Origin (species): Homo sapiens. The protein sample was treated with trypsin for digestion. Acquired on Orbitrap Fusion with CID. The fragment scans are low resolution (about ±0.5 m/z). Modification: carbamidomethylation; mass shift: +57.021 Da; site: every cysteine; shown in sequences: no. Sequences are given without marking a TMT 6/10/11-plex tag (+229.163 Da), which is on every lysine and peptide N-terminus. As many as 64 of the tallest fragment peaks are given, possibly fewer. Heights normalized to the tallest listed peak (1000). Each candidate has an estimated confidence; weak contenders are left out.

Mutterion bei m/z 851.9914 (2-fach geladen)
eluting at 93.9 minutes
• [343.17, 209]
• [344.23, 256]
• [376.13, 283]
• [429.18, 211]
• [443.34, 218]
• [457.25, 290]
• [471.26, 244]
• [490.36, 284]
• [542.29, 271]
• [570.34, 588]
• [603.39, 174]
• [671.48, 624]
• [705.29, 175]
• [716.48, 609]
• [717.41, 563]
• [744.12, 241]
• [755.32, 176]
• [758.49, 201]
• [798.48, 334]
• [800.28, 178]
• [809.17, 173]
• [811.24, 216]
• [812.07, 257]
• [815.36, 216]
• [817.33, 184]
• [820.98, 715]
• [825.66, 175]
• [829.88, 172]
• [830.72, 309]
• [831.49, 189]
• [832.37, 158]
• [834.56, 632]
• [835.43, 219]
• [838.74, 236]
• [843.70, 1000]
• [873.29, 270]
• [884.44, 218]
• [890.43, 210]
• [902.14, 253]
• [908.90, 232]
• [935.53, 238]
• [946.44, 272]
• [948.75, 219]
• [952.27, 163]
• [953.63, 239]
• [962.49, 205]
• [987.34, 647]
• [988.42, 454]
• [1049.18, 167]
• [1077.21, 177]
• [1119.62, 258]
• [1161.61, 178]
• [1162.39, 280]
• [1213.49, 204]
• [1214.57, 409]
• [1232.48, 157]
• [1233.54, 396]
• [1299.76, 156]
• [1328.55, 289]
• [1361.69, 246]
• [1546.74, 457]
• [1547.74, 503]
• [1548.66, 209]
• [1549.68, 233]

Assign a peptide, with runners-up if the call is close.
LQASENDLLNK (firm)

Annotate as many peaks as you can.
b7+ 987.34
y4+ 716.48
b7+ isotope 988.42
y2+ 490.36
y1+ 376.13
b3+ 542.29
b2+ 471.26
a2+ 443.34
b1+ 343.17
b9+ 1213.49
b5+ 758.49
y8+ 1161.61
y3+ 603.39
y9+ 1232.48

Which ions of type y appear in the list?
y1, y2, y3, y4, y8 and y9.